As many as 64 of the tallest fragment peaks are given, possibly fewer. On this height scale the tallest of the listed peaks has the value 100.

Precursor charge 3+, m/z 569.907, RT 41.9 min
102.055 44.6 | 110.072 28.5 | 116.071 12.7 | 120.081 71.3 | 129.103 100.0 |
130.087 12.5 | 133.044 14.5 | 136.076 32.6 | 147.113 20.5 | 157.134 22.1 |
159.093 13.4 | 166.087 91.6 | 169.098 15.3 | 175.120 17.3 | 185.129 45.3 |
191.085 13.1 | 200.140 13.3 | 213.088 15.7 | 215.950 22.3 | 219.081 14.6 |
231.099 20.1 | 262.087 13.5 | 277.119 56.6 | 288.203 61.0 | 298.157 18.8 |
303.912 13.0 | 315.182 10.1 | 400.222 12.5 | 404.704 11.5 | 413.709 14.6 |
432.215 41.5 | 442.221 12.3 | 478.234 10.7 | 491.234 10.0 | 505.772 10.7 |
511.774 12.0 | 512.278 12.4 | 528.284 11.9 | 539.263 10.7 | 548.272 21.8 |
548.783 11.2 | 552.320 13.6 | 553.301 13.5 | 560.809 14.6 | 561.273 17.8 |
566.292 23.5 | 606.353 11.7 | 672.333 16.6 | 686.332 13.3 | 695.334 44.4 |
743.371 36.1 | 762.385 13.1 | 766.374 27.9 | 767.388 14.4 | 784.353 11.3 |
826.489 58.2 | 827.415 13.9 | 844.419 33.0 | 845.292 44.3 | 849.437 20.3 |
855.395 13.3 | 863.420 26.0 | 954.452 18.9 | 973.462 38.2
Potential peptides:
1) GSHC[Carbamidomethyl]SGSGDPAEYN[Deamidated]LR	90%
Monoisotopic mass: 1706.6955 Da
Intensity explained: 26%
Backbone bonds with an ion: 6 of 15
Measured neutral mass: 1706.699 Da
Residues the ladder does not order: G1-D9, Y13-N14
Peak identities: Imm-E at 102.06; Imm-H at 110.07; Imm-C(cam) at 133.04; Imm-Y at 136.08; y1 at 175.12; y2 at 288.20; y7 2+ at 432.22; y4 at 566.29; y5 at 695.33; y6 at 766.37; b9 at 845.29; y7 at 863.42

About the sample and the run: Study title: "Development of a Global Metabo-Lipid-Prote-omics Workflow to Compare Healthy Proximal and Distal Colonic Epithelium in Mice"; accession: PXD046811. Sample from Mus musculus. Experimental condition: genotype: wild type; health: healthy. Protease used: trypsin. Instrument: Q Exactive HF-X (fragmentation by HCD).